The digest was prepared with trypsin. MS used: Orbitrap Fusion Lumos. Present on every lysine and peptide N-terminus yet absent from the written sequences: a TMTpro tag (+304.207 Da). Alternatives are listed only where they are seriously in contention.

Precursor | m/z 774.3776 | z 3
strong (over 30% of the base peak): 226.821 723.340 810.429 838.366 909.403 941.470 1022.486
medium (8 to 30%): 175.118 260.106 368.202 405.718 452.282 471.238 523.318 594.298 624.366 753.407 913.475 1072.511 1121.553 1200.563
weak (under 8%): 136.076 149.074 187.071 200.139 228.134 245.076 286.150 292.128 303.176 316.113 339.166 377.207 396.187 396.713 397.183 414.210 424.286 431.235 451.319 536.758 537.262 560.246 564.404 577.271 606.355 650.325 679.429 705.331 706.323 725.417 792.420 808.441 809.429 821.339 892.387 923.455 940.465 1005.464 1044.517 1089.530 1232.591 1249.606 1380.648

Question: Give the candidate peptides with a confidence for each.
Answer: {"FATEGMMQVLADEYQQR": 0.99}

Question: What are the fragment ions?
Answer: 175.118 [y1] | 303.176 [y2] | 431.235 [y3] | 594.298 [y4] | 723.340 [y5] | 838.366 [y6] | 909.403 [y7] | 1022.486 [y8] | 1121.553 [y9] | 1249.606 [y10] | 1380.648 [y11] | 452.282 [b1] | 523.318 [b2] | 624.366 [b3] | 753.407 [b4] | 810.429 [b5] | 941.470 [b6] | 1072.511 [b7] | 1200.563 [b8] | 286.150 [y2-NH3] | 414.210 [y3-NH3] | 577.271 [y4-NH3] | 705.331 [y5-H2O] | 821.339 [y6-NH3] | 1005.464 [y8-NH3] | 1232.591 [y10-NH3] | 606.355 [b3-H2O] | 792.420 [b5-H2O] | 923.455 [b6-H2O] | 424.286 [a1] | 725.417 [a4] | 913.475 [a6] | 1044.517 [a7] | 187.071 [int. EG] | 200.139 [int. QV-CO] | 228.134 [int. QV] | 245.076 [int. DE] | 260.106 [int. MQ] | 292.128 [int. YQ] | 316.113 [int. ADE] | 136.076 [imm. Y]

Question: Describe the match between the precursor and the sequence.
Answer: Expected m/z 774.3790; deviation -1.8 ppm.

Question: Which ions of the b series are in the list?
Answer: b1, b2, b3, b4, b5, b6, b7 and b8.

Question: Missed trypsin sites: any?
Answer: None present.